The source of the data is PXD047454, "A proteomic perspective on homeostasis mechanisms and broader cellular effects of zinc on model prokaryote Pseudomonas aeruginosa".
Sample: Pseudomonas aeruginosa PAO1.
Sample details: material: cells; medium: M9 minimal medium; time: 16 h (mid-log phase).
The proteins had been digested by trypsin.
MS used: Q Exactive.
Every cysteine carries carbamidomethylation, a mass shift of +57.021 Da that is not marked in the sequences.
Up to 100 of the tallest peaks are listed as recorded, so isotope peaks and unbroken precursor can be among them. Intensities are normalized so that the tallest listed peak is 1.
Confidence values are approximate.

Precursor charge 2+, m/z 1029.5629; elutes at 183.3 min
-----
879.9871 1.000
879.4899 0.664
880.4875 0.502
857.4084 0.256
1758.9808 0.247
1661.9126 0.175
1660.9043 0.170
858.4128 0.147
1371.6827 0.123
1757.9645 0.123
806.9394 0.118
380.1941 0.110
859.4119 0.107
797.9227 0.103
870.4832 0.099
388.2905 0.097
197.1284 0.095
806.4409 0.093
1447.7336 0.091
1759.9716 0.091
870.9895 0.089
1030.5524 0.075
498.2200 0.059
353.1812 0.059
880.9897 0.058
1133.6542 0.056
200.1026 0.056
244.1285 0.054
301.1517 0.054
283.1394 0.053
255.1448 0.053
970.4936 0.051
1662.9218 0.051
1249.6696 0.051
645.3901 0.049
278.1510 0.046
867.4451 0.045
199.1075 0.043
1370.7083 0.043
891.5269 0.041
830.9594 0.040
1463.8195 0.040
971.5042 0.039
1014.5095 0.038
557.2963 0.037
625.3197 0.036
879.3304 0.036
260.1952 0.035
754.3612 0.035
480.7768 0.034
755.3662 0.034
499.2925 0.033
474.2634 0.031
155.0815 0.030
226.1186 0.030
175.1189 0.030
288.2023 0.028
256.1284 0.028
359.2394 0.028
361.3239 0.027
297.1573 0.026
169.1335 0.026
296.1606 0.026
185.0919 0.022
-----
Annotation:
879.99 y16++ M+1
879.49 y16++
880.49 y16++ M+2
1758.98 y16+ M+1
1661.91 y15+ M+1
1660.90 y15+
1757.96 y16+
380.19 b5-H2O+
870.48 y16-H2O++
388.29 y3+
1759.97 y16+ M+2
870.99 y16-H2O++ M+1
880.99 y16++ M+3
1133.65 y10+
200.10 b3+
301.15 b4+
283.14 b4-H2O+
1662.92 y15+ M+2
645.39 y6+
278.15 int(TPP-H2O)
891.53 y8+
830.96 y15++
625.32 int(PPTTLD)
260.20 y2+
296.16 int(TPP)
Proposed sequence: AGATPPTTLDELFVAADKLK
Est. probability: 90%
Molecular formula: C93H152N22O30
Calculated monoisotopic mass: 2057.1045 Da
Matched intensity: 63%
Cleavages seen: 8 of 19
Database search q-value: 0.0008
Order taken from the database: A1-A3, P6-D10, E11-L12, F13-V14, A15-D17, L19-K20